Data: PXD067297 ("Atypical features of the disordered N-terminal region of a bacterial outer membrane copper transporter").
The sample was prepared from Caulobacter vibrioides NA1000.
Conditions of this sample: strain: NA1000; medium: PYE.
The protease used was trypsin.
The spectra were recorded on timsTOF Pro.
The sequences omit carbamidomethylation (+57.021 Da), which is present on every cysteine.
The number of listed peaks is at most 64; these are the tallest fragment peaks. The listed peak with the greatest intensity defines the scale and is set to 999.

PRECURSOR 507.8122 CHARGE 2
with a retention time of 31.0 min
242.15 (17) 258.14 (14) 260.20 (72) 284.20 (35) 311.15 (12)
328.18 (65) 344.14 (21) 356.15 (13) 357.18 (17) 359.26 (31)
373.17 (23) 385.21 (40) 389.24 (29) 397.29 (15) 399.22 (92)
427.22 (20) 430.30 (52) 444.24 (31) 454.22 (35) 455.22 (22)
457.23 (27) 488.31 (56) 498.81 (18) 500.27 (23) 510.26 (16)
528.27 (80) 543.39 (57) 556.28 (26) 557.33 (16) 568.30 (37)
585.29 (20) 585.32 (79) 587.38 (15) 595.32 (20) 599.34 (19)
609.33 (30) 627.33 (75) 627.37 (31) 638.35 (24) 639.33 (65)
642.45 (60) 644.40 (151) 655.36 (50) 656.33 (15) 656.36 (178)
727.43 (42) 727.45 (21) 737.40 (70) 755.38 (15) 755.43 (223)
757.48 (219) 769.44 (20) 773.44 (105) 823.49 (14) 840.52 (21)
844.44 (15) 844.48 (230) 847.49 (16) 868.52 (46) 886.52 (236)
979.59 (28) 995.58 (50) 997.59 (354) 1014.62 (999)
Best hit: KEDVLAVLK
Est. probability: 99%
Calculated monoisotopic mass: 1013.6121 Da; Precursor error: -2.2 ppm; Share of listed intensity explained: 59%; Backbone bonds with an ion: 8 of 8; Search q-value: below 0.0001; From protein: DNA-directed RNA polymerase subunit beta (rpoB, B8GZW7); Position in protein: 430-438; Neutral mass: 1013.610 Da; Residues the ladder does not order: none
Ion assignments:
m/z 260.20: y(2) +LK
m/z 359.26: y(3) +V
m/z 430.30: y(4) +A
m/z 543.39: y(5) +L
m/z 642.45: y(6) +V
m/z 757.48: y(7) +D
m/z 886.52: y(8) +E
m/z 258.14: b(2) +KE
m/z 373.17: b(3) +D
m/z 585.32: b(5) +VL
m/z 656.36: b(6) +A
m/z 755.43: b(7) +V
m/z 868.52: b(8) +L
m/z 356.15: b(3)-NH3
m/z 455.22: b(4)-NH3
m/z 568.30: b(5)-NH3
m/z 638.35: b(6)-H2O
m/z 639.33: b(6)-NH3
m/z 557.33: a(5)
m/z 840.52: a(8)
m/z 498.81: parent-H2O^2
m/z 1014.62: parent
m/z 284.20: VLA internal
m/z 344.14: EDV internal
m/z 399.22: DVLA internal
m/z 457.23: EDVL internal
Likely co-fragmented peptide: GIAEGVVEIK (2+), giving b(3) 242.15, y(3) 389.24, y(4) 488.31, y(5) 587.38, y(6) 644.40, y(7) 773.44, y(8) 844.48